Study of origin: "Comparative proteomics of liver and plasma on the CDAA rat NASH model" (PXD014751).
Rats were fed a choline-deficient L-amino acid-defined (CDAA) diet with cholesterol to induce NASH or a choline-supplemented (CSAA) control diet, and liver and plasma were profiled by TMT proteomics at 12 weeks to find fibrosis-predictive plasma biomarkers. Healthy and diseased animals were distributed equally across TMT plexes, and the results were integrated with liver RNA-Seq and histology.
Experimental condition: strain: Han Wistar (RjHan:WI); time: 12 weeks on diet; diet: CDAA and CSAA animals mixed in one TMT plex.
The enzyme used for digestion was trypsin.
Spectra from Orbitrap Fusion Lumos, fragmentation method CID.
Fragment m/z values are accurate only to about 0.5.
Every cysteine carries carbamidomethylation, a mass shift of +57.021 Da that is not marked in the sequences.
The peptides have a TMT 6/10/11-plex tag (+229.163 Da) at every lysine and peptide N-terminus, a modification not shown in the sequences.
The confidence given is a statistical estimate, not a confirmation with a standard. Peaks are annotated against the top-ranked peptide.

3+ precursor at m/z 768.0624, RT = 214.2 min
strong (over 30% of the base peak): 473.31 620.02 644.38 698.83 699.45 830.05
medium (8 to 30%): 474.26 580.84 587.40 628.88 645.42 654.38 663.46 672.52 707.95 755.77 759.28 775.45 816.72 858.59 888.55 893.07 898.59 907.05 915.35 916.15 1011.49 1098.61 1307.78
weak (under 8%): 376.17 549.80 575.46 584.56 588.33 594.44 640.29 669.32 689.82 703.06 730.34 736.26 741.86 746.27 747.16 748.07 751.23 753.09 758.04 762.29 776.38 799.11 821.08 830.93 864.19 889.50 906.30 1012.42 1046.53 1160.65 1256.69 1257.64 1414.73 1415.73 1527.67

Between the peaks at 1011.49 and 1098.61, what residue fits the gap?
Measured gap 87.12 versus residue mass 87.03: a match to serine (S).

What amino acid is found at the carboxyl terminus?
Lysine (K).

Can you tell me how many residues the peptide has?
It contains 18 residues.

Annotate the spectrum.
473.31 [y2] | 698.83 [b12-18^2+] | 830.05 [b14^2+] | 644.38 [y4] | 620.02 [b10-18^2+] | 915.35 [b16^2+] | 663.46 [b11-18^2+] | 858.59 [b15^2+] | 707.95 [b12^2+] | 1011.49 [b7] | 587.40 [y3] | 775.45 [y5] | 645.42 [y4 M+1] | 628.88 [b10^2+] | 888.55 [y6] | 672.52 [b11^2+] | 1098.61 [b8] | 1012.42 [b7 M+1] | 1414.73 [b12] | 889.50 [y6 M+1] | 1046.53 [y8] | 376.17 [y1] | 588.33 [y3 M+1] | 703.06 [y12^2+] | 1415.73 [b12 M+1] | 1256.69 [b10] | 1527.67 [b13] | 821.08 [b14-18^2+] | 776.38 [y5 M+1]

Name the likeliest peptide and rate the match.
- FDSFGDLSSASAIMGNPK (99%)